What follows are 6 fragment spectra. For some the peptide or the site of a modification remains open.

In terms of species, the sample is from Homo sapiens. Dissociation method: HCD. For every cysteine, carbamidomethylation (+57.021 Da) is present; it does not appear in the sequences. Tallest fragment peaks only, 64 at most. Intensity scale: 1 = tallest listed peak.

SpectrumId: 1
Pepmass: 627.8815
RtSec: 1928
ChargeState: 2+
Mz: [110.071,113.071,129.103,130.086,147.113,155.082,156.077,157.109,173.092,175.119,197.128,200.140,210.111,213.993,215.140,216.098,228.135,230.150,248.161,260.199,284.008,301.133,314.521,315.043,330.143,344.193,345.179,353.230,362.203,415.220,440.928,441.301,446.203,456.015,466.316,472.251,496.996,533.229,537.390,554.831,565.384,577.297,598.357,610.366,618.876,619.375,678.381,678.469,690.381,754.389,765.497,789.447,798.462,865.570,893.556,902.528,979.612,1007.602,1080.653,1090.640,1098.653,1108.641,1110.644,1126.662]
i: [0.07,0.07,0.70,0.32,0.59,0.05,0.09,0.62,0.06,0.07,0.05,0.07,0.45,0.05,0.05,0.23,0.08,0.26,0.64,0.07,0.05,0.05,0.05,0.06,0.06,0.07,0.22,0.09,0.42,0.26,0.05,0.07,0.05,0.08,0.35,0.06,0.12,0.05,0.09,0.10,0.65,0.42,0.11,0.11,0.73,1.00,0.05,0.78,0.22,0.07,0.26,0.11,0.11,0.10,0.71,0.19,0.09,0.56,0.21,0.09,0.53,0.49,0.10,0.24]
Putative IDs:
  RPVLVLSQNTK	almost certain
Elemental formula: C55H99N17O16
Backbone bonds with an ion: 9 of 10
Order taken from the database: P2-V3
Peak identities: 129.103 = y1-18 | 130.086 = y1-17 | 147.113 = y1 | 197.128 = int(PV) | 216.098 = int(SQ) | 230.150 = y2-18 | 248.161 = y2 | 330.143 = int(SQN) | 344.193 = y3-18 | 345.179 = y3-17 | 353.230 = b3 | 362.203 = y3 | 466.316 = b4 | 472.251 = y4-18 | 537.390 = a5 | 554.831 = b10^2 | 565.384 = b5 | 577.297 = y5 | 618.876 = precursor-18^2 | 619.375 = precursor-17^2 | 678.469 = b6 | 690.381 = y6 | 765.497 = b7 | 789.447 = y7 | 865.570 = a8 | 893.556 = b8 | 902.528 = y8 | 979.612 = a9 | 1007.602 = b9 | 1080.653 = y10-18 | 1090.640 = b10-18 | 1098.653 = y10 | 1108.641 = b10

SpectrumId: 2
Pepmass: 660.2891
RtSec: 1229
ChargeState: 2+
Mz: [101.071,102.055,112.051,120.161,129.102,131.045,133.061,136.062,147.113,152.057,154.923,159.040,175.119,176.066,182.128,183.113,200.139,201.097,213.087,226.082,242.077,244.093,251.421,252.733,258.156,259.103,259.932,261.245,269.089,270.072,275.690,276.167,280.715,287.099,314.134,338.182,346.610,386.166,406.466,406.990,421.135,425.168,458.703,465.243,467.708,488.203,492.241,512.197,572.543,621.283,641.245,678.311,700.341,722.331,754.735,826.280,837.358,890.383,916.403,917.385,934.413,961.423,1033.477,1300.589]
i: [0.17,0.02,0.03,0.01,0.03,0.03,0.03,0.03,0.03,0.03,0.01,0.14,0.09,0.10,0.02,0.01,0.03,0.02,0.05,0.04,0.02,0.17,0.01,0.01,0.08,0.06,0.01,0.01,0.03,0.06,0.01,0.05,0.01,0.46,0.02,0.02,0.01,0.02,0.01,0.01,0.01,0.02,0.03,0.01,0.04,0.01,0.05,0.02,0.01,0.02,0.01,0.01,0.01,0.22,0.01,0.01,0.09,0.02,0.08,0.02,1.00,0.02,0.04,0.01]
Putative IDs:
  (+43.01)-DQVPDTESETR	almost certain
Elemental formula: C51H82N16O25
Backbone bonds with an ion: 9 of 10
Order taken from the database: S8-E9
Peak identities: 101.071 = immonium Q | 102.055 = immonium E | 131.045 = a1 | 159.040 = b1 | 175.119 = y1 | 213.087 = int(PD) | 258.156 = y2-18 | 259.103 = a2 | 269.089 = b2-18 | 270.072 = b2-17 | 276.167 = y2 | 287.099 = b2 | 314.134 = int(PDT) | 386.166 = b3 | 458.703 = y8-18^2 | 467.708 = y8^2 | 492.241 = y4 | 621.283 = y5 | 722.331 = y6 | 837.358 = y7 | 916.403 = y8-18 | 917.385 = y8-17 | 934.413 = y8 | 1033.477 = y9

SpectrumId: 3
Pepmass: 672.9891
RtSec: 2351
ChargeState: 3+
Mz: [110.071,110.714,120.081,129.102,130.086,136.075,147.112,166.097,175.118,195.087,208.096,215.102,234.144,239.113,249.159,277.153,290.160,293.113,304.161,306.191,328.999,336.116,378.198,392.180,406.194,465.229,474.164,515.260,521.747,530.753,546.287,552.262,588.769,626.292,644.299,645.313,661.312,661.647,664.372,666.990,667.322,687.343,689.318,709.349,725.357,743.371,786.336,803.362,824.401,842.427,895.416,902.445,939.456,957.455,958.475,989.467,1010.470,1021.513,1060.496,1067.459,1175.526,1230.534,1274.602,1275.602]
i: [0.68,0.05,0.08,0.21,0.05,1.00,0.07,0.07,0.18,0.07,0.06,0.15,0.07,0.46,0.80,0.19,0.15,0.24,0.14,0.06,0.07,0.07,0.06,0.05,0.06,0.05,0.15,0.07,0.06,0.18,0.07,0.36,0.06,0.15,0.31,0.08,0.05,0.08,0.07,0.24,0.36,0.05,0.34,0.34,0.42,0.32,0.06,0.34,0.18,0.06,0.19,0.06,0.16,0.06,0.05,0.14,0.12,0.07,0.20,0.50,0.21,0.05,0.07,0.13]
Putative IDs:
  HTIYEVVDASVNHSSGSSK	almost certain
Elemental formula: C85H133N25O32
Backbone bonds with an ion: 15 of 18
Order taken from the database: H1-T2, I3-Y4, G16-S17
Peak identities: 110.071 = immonium H | 129.102 = y1-18 | 130.086 = y1-17 | 136.075 = immonium Y | 147.112 = y1 | 215.102 = int(VD) | 234.144 = y2 | 239.113 = b2 | 249.159 = int(IY-28) | 277.153 = int(IY) | 293.113 = int(YE) | 378.198 = y4 | 392.180 = int(YEV) | 406.194 = int(IYE) | 465.229 = y5 | 515.260 = b4 | 521.747 = y11-18^2 | 530.753 = y11^2 | 552.262 = y6 | 626.292 = b5-18 | 644.299 = b5 | 666.990 = precursor-18^3 | 667.322 = precursor-17^3 | 687.343 = y14^2 | 689.318 = y7 | 725.357 = b6-18 | 743.371 = b6 | 786.336 = y8-17 | 803.362 = y8 | 842.427 = b7 | 902.445 = y9 | 939.456 = b8-18 | 957.455 = b8 | 989.467 = y10 | 1060.496 = y11 | 1175.526 = y12 | 1274.602 = y13

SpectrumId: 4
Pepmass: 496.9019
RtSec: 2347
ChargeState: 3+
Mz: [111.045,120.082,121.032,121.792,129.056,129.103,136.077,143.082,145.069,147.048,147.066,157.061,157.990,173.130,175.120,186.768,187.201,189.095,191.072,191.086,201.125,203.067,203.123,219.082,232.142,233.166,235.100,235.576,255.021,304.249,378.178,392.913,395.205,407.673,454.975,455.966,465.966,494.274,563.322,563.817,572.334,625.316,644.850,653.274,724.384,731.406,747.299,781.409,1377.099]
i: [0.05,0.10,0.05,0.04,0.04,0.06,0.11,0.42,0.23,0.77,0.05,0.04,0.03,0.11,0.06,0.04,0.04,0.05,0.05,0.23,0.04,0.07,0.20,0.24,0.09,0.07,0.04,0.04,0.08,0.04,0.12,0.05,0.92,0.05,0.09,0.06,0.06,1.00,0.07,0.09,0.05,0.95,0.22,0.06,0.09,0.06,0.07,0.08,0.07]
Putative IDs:
  SMISDSSGVMVYGR	almost certain
Elemental formula: C61H101N17O22S2
Backbone bonds with an ion: 8 of 13
Order taken from the database: S1-M2, I3-S7
Peak identities: 136.077 = immonium Y | 173.130 = int(IS-28) | 175.120 = y1 | 191.086 = a2 | 201.125 = int(IS) | 203.067 = int(SD) | 219.082 = b2 | 232.142 = y2 | 378.178 = y3-17 | 395.205 = y3 | 494.274 = y4 | 625.316 = y5 | 724.384 = y6 | 747.299 = b8-18 | 781.409 = y7

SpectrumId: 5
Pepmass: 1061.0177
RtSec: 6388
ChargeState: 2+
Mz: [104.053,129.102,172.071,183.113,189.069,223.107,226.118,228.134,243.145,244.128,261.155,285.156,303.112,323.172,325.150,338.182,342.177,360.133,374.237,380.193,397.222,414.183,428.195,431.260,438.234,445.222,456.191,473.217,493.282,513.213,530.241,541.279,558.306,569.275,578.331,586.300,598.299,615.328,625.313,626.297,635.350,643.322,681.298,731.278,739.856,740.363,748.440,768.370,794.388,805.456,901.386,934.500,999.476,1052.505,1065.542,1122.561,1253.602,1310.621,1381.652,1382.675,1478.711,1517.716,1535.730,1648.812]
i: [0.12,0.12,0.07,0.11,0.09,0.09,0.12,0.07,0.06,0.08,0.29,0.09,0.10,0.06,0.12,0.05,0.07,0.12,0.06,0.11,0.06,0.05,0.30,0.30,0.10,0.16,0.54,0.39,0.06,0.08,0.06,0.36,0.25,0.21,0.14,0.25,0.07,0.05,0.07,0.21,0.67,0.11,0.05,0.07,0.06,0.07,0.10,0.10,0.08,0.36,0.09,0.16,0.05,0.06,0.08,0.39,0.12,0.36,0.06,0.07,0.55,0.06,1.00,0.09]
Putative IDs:
  IGMGNIGPAGMGMEGIGFGINK	almost certain
Elemental formula: C91H149N25O27S3
Backbone bonds with an ion: 16 of 21
Order taken from the database: I1-N5, N21-K22
Peak identities: 104.053 = immonium M | 129.102 = y1-18 | 172.071 = int(GN) | 189.069 = int(GM) | 226.118 = int(GPA) | 228.134 = int(NI) | 243.145 = y2-18 | 244.128 = y2-17 | 261.155 = y2 | 285.156 = int(GNI) | 303.112 = int(MGN) | 342.177 = int(GNIG) | 360.133 = int(GMGN) | 374.237 = y3 | 414.183 = int(PAGMG) | 431.260 = y4 | 445.222 = a5 | 456.191 = b5-17 | 473.217 = b5 | 558.306 = a6 | 569.275 = b6-17 | 578.331 = y5 | 586.300 = b6 | 615.328 = a7 | 625.313 = b7-18 | 626.297 = b7-17 | 635.350 = y6 | 643.322 = b7 | 739.856 = y15^2 | 740.363 = y15^2 isotope | 748.440 = y7 | 768.370 = y16^2 | 794.388 = b9-17 | 805.456 = y8 | 934.500 = y9 | 999.476 = b11 | 1052.505 = precursor-17^2 | 1065.542 = y10 | 1122.561 = y11 | 1253.602 = y12 | 1310.621 = y13 | 1381.652 = y14 | 1478.711 = y15 | 1517.716 = y16-18 | 1535.730 = y16 | 1648.812 = y17

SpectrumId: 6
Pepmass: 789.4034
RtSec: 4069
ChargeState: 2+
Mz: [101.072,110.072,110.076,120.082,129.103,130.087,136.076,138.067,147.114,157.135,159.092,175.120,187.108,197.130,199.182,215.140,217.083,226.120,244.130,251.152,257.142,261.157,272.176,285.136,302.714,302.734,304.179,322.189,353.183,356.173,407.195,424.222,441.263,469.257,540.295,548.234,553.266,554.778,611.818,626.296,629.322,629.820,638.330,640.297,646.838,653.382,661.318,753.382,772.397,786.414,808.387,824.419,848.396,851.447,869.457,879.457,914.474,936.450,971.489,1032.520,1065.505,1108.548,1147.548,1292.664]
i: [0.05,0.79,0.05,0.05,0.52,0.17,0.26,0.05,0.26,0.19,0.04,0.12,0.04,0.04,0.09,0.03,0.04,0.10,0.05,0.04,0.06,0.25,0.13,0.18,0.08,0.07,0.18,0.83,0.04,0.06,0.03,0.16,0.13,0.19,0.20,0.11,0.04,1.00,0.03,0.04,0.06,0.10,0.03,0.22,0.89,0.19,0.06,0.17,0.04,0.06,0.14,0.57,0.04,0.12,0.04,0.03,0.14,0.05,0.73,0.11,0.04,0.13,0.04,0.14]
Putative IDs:
  QRALHFAISEYNK selected as M+1	about even
  Q(+0.98)RALHFAISEYNK	less likely
Peak identities (best match): 101.072 = a1 | 110.072 = immonium H | 120.082 = immonium F | 129.103 = y1-18 | 130.087 = y1-17 | 136.076 = immonium Y | 147.114 = y1 | 217.083 = int(SE) | 244.130 = y2-17 | 251.152 = int(LH) | 257.142 = int(HF-28) | 261.157 = y2 | 285.136 = int(HF) | 322.189 = int(ALH) | 356.173 = int(HFA) | 407.195 = y3-17 | 424.222 = y3 | 469.257 = int(ALHF) | 553.266 = y4 | 554.778 = y9^2 | 638.330 = y11-17^2 | 640.297 = y5 | 646.838 = y11^2 | 753.382 = y6 | 824.419 = y7 | 971.489 = y8 | 1108.548 = y9 | 1292.664 = y11